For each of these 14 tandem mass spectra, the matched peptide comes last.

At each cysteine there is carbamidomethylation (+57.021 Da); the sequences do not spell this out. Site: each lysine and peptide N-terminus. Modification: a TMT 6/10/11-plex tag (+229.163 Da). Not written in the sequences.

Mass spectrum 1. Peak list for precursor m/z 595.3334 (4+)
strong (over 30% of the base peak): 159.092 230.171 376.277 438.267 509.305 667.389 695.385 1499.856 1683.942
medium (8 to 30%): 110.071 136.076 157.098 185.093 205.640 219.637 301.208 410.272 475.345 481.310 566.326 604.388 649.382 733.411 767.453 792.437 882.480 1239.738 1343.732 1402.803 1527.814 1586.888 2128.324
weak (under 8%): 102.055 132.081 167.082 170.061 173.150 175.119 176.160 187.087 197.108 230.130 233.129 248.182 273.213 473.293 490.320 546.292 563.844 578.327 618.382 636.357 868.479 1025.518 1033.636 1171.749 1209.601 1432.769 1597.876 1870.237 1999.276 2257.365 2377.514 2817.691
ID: AHAWPSPYKDYEVK
Posterior probability: 0.99
Other candidates: none in contention
Calculated monoisotopic mass: 2377.3039 Da | Intensity explained: 81% | Cleavages seen: 13 of 13 | Protein: Retinoic acid-induced protein 3 (GPRC5A, Q8NFJ5) | Location: 340-353 | Observed mass: 2377.304 Da
Annotated peaks:
  102.055 immonium E
  110.071 immonium H
  136.076 immonium Y
  157.098 internal PS-28
  159.092 immonium W
  167.082 internal PS-18
  185.093 internal PS
  219.637 b(2)^2+
  230.171 whole tag
  273.213 a(1)
  301.208 b(1)
  376.277 y(1)
  410.272 a(2)
  438.267 b(2)
  473.293 internal KD
  475.345 y(2)
  481.310 a(3)
  509.305 b(3)
  604.388 y(3)
  618.382 internal PYK
  636.357 internal YKD
  667.389 a(4)
  695.385 b(4)
  733.411 internal PYKD
  767.453 y(4)
  792.437 b(5)
  882.480 y(5)
  1025.518 internal PYKDYE
  1239.738 y(6)
  1402.803 y(7)
  1499.856 y(8)
  1586.888 y(9)
  1683.942 y(10)

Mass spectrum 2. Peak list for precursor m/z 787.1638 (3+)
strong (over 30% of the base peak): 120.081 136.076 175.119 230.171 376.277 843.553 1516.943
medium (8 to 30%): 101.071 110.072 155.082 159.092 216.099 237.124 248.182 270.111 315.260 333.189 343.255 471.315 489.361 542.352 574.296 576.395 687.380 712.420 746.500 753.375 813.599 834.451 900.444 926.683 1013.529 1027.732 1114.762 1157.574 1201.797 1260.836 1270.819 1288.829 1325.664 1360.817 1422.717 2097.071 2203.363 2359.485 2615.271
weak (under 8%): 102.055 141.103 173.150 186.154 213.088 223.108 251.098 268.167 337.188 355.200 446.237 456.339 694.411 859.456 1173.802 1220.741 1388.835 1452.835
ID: LLKLTSSSIDPGLSIK
Posterior probability: 0.99
Other candidates: none in contention
Calculated monoisotopic mass: 2358.4706 Da | Intensity explained: 49% | Cleavages seen: 13 of 15 | Protein: Deoxynucleotidyltransferase terminal-interacting protein 2 (DNTTIP2, Q5QJE6) | Location: 556-571 | Observed mass: 2358.470 Da
Annotated peaks:
  230.171 whole tag
  268.167 internal PGL
  270.111 internal DPG
  315.260 a(1)
  343.255 b(1)
  355.200 internal PGLS
  376.277 y(1)
  456.339 b(2)
  489.361 y(2)
  576.395 y(3)
  746.500 y(5)
  813.599 b(3)
  843.553 y(6)
  926.683 b(4)
  1027.732 b(5)
  1114.762 b(6)
  1173.802 a(7)
  1201.797 b(7)
  1260.836 a(8)
  1270.819 b(8)-18
  1288.829 b(8)
  1516.943 b(10)
  2359.485 prec

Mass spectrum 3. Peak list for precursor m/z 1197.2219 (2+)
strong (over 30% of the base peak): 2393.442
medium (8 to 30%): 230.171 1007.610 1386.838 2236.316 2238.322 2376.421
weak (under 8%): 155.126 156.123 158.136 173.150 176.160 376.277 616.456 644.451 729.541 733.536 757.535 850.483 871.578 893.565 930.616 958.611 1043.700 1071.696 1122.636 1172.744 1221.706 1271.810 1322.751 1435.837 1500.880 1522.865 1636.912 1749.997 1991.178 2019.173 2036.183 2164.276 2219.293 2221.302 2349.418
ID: GKINSITVDNCKK
Posterior probability: 0.99
Other candidates: none in contention
Calculated monoisotopic mass: 2392.4283 Da | Intensity explained: 76% | Cleavages seen: 11 of 12 | Protein: Adenylyl cyclase-associated protein 1 (CAP1, Q01518) | Location: 365-377 | Observed mass: 2392.429 Da
Annotated peaks:
  230.171 whole tag
  376.277 y(1)
  616.456 a(2)
  644.451 b(2)
  729.541 a(3)
  733.536 y(2)
  757.535 b(3)
  871.578 b(4)
  893.565 y(3)
  930.616 a(5)
  958.611 b(5)
  1007.610 y(4)
  1043.700 a(6)
  1071.696 b(6)
  1122.636 y(5)
  1172.744 b(7)
  1221.706 y(6)
  1271.810 b(8)
  1322.751 y(7)
  1386.838 b(9)
  1435.837 y(8)
  1500.880 b(10)
  1522.865 y(9)
  1636.912 y(10)
  1749.997 y(11)
  2393.442 prec

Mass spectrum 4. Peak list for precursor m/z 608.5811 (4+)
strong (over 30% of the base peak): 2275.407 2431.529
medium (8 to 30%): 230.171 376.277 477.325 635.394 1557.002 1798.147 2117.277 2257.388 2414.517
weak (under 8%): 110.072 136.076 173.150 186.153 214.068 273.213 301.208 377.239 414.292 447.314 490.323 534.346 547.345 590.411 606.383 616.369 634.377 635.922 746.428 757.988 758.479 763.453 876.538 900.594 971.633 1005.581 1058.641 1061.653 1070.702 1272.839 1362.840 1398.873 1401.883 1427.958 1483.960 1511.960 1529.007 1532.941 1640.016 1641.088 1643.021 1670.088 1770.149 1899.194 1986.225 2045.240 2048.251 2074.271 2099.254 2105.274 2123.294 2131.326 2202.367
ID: FIGSPPGYVGHEEGGQLTK
Posterior probability: 0.90
Other candidates: none in contention
Calculated monoisotopic mass: 2430.2949 Da | Intensity explained: 17% | Cleavages seen: 7 of 18 | Protein: Mitochondrial disaggregase (CLPB, Q9H078) | Location: 423-441 | Observed mass: 2430.295 Da
Annotated peaks:
  110.072 immonium H
  136.076 immonium Y
  230.171 whole tag
  376.277 y(1)
  377.239 b(1)
  477.325 y(2)
  490.323 b(2)
  547.345 b(3)
  590.411 y(3)
  606.383 a(4)
  616.369 b(4)-18
  634.377 b(4)

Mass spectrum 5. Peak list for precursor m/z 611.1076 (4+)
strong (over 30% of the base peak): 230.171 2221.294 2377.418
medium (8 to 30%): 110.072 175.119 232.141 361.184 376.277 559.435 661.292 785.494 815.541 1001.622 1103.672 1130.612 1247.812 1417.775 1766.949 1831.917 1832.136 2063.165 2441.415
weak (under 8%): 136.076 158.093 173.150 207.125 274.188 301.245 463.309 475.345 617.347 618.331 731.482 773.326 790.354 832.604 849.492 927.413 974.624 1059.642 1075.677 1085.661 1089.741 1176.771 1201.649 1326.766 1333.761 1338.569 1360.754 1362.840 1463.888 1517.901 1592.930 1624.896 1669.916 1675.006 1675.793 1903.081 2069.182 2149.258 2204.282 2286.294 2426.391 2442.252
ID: KM[Oxidation]DETDASSAVKVK
Posterior probability: 0.90
Other candidates: none in contention
Calculated monoisotopic mass: 2440.4019 Da | Intensity explained: 23% | Cleavages seen: 9 of 13 | Protein: TAR DNA-binding protein 43 (TARDBP, Q13148) | Location: 84-97 | Observed mass: 2440.401 Da
Annotated peaks:
  230.171 whole tag
  376.277 y(1)
  475.345 y(2)
  559.435 a(1)
  785.494 b(3)-64
  832.604 y(3)
  849.492 b(3)
  1089.741 y(6)
  1130.612 b(6)-64
  1176.771 y(7)
  1201.649 b(7)-64
  1247.812 y(8)
  1362.840 y(9)
  1463.888 y(10)
  1592.930 y(11)
  1903.081 b(12)-64
  2441.415 prec

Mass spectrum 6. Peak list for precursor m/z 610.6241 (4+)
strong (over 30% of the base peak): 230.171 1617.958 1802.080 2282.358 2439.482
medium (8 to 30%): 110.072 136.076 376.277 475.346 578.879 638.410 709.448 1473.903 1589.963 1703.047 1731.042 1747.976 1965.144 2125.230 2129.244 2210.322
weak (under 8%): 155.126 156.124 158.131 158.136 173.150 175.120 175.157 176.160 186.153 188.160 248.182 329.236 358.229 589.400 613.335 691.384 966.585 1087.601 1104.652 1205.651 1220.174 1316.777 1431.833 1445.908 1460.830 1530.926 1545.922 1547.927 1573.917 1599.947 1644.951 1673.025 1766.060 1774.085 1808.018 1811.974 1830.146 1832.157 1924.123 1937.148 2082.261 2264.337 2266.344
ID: QANKKSEGSLAYVK
Posterior probability: 0.99
Other candidates: none in contention
Calculated monoisotopic mass: 2438.4668 Da | Intensity explained: 59% | Cleavages seen: 8 of 13 | Protein: Exocyst complex component 2 (EXOC2, Q96KP1) | Location: 193-206 | Observed mass: 2438.467 Da
Annotated peaks:
  136.076 immonium Y
  230.171 whole tag
  358.229 b(1)
  376.277 y(1)
  475.346 y(2)
  638.410 y(3)
  709.448 y(4)
  966.585 y(7)
  1445.908 a(7)
  1473.903 b(7)
  1530.926 b(8)
  1589.963 a(9)
  1599.947 b(9)-18
  1617.958 b(9)
  1703.047 a(10)
  1731.042 b(10)
  1774.085 a(11)
  1802.080 b(11)
  1937.148 a(12)
  1965.144 b(12)
  2082.261 y(13)
  2439.482 prec

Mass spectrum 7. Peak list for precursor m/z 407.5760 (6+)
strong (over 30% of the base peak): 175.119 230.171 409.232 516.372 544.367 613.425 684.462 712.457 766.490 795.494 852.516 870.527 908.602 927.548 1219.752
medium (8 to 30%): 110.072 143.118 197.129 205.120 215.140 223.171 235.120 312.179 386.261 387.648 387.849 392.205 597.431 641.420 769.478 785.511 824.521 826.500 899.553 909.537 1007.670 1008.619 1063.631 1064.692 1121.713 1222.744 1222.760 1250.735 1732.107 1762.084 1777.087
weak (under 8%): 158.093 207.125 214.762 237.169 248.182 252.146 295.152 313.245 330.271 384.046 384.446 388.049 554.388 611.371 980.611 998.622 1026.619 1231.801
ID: AARKSTPSTCGVKPHR
Posterior probability: 0.90
Other candidates: none in contention
Calculated monoisotopic mass: 2439.4101 Da | Intensity explained: 24% | Cleavages seen: 4 of 15 | Protein: Histone H3.3C (H3-5, Q6NXT2) | Location: 25-40 | Observed mass: 2439.412 Da
Annotated peaks:
  110.072 immonium H
  158.093 y(1)-17
  175.119 y(1)
  205.120 y(3)^2+
  230.171 whole tag
  295.152 y(2)-17
  312.179 y(2)
  392.205 y(3)-17
  409.232 y(3)
  766.490 y(4)

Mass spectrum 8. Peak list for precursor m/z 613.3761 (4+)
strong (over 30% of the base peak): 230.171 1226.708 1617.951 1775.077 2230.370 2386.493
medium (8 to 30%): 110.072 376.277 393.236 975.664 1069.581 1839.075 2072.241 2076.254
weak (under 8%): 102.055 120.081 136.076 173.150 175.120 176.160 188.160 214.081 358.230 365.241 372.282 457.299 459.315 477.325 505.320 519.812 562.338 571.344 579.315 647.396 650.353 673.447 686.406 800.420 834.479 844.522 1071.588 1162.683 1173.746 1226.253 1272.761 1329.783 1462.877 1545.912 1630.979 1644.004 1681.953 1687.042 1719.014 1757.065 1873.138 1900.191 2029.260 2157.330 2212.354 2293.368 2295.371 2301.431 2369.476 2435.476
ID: QAAKTEIEKLQM[Oxidation]K
Posterior probability: 0.90
Other candidates: none in contention
Calculated monoisotopic mass: 2449.4750 Da | Intensity explained: 15% | Cleavages seen: 4 of 12 | Protein: Proteasome subunit alpha type-3 (PSMA3, P25788) | Location: 171-183 | Observed mass: 2449.475 Da
Annotated peaks:
  102.055 immonium E
  230.171 whole tag
  358.230 b(1)
  376.277 y(1)
  459.315 y(2)-64
  1329.783 b(8)
  1687.042 b(9)
  2029.260 y(12)-64
  2076.254 y(12)-17

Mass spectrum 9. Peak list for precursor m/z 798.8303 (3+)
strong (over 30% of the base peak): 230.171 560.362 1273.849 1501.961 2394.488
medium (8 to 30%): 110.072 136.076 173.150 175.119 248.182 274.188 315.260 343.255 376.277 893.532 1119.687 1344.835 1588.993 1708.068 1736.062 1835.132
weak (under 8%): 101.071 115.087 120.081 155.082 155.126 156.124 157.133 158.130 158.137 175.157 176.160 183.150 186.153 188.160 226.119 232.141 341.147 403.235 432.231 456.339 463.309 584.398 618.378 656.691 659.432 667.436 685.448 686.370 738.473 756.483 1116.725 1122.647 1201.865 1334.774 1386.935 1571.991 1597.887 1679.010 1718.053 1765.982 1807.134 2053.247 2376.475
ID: ITKKDIDSFVPSK
Posterior probability: 0.99
Other candidates: none in contention
Calculated monoisotopic mass: 2393.4705 Da | Intensity explained: 63% | Cleavages seen: 9 of 12 | Protein: Dihydrolipoyllysine-residue acetyltransferase component of pyruvate dehydrogenase complex, mitochondrial (DLAT, P10515) | Location: 384-396 | Observed mass: 2393.469 Da
Annotated peaks:
  120.081 immonium F
  230.171 whole tag
  315.260 a(1)
  343.255 b(1)
  376.277 y(1)
  463.309 y(2)
  560.362 y(3)
  659.432 y(4)
  893.532 y(6)
  1273.849 b(5)
  1386.935 b(6)
  1501.961 b(7)
  1588.993 b(8)
  1708.068 a(9)
  1718.053 b(9)-18
  1736.062 b(9)
  1807.134 a(10)
  1835.132 b(10)
  2394.488 prec

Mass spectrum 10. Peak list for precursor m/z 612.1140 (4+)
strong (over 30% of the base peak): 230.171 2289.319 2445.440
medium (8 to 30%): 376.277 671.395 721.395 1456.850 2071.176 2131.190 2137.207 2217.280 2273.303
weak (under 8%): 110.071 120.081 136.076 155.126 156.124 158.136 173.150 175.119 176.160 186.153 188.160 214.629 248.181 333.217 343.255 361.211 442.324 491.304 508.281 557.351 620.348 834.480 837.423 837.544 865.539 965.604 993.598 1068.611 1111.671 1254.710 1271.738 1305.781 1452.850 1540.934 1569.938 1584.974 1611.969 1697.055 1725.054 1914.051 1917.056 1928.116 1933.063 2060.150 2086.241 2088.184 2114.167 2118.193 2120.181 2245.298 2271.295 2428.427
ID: MFKQFNKLTEDK
Posterior probability: 0.99
Other candidates: none in contention
Calculated monoisotopic mass: 2444.4273 Da | Intensity explained: 44% | Cleavages seen: 11 of 11 | Protein: Transcription intermediary factor 1-beta (TRIM28, Q13263) | Location: 768-779 | Observed mass: 2444.427 Da
Annotated peaks:
  120.081 immonium F
  230.171 whole tag
  333.217 a(1)
  361.211 b(1)
  376.277 y(1)
  491.304 y(2)
  508.281 b(2)
  620.348 y(3)
  721.395 y(4)
  834.480 y(5)
  837.544 a(3)
  865.539 b(3)
  965.604 a(4)
  993.598 b(4)
  1254.710 b(6)
  1305.781 y(7)
  1452.850 y(8)
  1611.969 b(7)
  1697.055 a(8)
  1725.054 b(8)
  2445.440 prec

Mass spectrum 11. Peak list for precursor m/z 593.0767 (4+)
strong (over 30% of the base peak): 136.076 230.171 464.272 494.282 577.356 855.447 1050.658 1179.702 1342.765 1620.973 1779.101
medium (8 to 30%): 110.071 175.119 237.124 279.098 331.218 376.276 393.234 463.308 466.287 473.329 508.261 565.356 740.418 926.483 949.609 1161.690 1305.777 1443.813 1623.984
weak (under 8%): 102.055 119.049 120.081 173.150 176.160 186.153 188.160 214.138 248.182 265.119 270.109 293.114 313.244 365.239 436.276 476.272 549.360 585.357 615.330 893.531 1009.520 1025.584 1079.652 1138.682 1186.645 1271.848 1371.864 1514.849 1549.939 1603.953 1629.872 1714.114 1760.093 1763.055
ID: YALYDATYETKESK
Posterior probability: 0.99
Other candidates: none in contention
Calculated monoisotopic mass: 2368.2771 Da | Intensity explained: 58% | Cleavages seen: 12 of 13 | Observed mass: 2368.278 Da
Annotated peaks:
  102.055 immonium E
  136.076 immonium Y
  230.171 whole tag
  237.124 internal TY-28
  265.119 internal TY
  279.098 internal YD
  293.114 internal YE
  365.239 a(1)
  376.276 y(1)
  393.234 b(1)
  436.276 a(2)
  463.308 y(2)
  464.272 b(2)
  549.360 a(3)
  577.356 b(3)
  740.418 b(4)
  855.447 b(5)
  926.483 b(6)
  949.609 y(4)
  1009.520 b(7)-18
  1050.658 y(5)
  1161.690 y(6)-18
  1179.702 y(6)
  1342.765 y(7)
  1443.813 y(8)
  1514.849 y(9)
  1629.872 y(10)

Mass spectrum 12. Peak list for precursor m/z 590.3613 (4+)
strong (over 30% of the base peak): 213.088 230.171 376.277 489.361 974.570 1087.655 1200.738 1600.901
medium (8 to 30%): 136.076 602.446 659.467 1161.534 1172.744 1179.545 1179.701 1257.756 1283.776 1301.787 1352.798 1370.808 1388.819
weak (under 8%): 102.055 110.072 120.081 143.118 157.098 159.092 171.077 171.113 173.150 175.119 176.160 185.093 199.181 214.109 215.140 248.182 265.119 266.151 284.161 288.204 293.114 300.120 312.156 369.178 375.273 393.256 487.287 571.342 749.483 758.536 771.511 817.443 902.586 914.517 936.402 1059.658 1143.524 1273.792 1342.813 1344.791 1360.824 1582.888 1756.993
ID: AKNSDLLTSPDVGLLK
Posterior probability: 0.99
Other candidates: none in contention
Calculated monoisotopic mass: 2357.4138 Da | Intensity explained: 81% | Cleavages seen: 10 of 15 | Protein: Transcription factor Jun (JUN, P05412) | Location: 55-70 | Observed mass: 2357.416 Da
Annotated peaks:
  143.118 internal GL-28
  157.098 internal VG
  171.113 internal GL
  185.093 internal SP
  213.088 internal PD
  215.140 internal LT
  230.171 whole tag
  300.120 internal SPD
  312.156 internal PDV
  369.178 internal PDVG
  376.277 y(1)
  489.361 y(2)
  571.342 y(9)-17^2+
  602.446 y(3)
  659.467 y(4)
  758.536 y(5)
  974.570 b(5)
  1059.658 a(6)
  1087.655 b(6)
  1172.744 a(7)
  1200.738 b(7)
  1273.792 a(8)
  1283.776 b(8)-18
  1301.787 b(8)
  1360.824 a(9)
  1370.808 b(9)-18
  1388.819 b(9)
  1582.888 b(11)-18
  1600.901 b(11)
  1756.993 b(13)

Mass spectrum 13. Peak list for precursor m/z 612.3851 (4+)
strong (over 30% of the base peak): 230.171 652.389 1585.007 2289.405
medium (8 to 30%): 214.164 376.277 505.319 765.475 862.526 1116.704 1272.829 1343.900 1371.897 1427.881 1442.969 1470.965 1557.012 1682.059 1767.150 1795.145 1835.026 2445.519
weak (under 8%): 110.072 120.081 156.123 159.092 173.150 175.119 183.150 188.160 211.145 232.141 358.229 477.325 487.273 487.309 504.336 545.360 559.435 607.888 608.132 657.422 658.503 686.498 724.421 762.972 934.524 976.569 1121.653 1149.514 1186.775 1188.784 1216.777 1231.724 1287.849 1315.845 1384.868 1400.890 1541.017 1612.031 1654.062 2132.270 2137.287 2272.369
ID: QEAKKVVNPLFEK
Posterior probability: 0.99
Other candidates: none in contention
Calculated monoisotopic mass: 2445.5131 Da | Intensity explained: 66% | Cleavages seen: 10 of 12 | Protein: Large ribosomal subunit protein eL8 (RPL7A, P62424) | Location: 22-34 | Observed mass: 2445.511 Da
Annotated peaks:
  120.081 immonium F
  183.150 internal PL-28
  211.145 internal PL
  230.171 whole tag
  358.229 b(1)
  376.277 y(1)
  487.273 b(2)
  487.309 y(2)-18
  505.319 y(2)
  607.888 prec-18^4+
  608.132 prec-17^4+
  652.389 y(3)
  765.475 y(4)
  862.526 y(5)
  976.569 y(6)
  1272.829 b(5)
  1343.900 a(6)
  1371.897 b(6)
  1442.969 a(7)
  1470.965 b(7)
  1557.012 a(8)
  1585.007 b(8)
  1654.062 a(9)
  1682.059 b(9)
  1767.150 a(10)
  1795.145 b(10)

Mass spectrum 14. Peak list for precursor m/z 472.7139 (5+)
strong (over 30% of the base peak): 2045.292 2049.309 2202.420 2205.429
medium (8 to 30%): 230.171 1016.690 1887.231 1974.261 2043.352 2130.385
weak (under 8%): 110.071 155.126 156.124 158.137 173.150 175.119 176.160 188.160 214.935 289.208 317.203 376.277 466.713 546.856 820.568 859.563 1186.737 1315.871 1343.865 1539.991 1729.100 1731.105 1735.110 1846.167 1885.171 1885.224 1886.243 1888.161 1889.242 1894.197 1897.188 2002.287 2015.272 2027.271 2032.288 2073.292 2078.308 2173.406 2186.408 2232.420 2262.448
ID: SPSQKKPVSKK
Posterior probability: 0.90
Other candidates: none in contention
Calculated monoisotopic mass: 2358.5337 Da | Intensity explained: 13% | Cleavages seen: 4 of 10 | Protein: Core histone macro-H2A.1 (MACROH2A1, O75367) | Location: 138-148 | Observed mass: 2358.533 Da
Annotated peaks:
  230.171 whole tag
  289.208 a(1)
  317.203 b(1)
  376.277 y(1)
  820.568 y(3)
  1016.690 y(5)
  1315.871 a(6)
  1343.865 b(6)
  1539.991 b(8)
  2043.352 y(10)

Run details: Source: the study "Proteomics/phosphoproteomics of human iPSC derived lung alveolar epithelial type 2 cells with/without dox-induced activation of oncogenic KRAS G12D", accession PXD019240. Sample origin: Homo sapiens. For digestion, trypsin was used. Acquisition was done on Q Exactive HF-X. Fragment m/z values are singly charged equivalents where a charge could be assigned, and as recorded otherwise.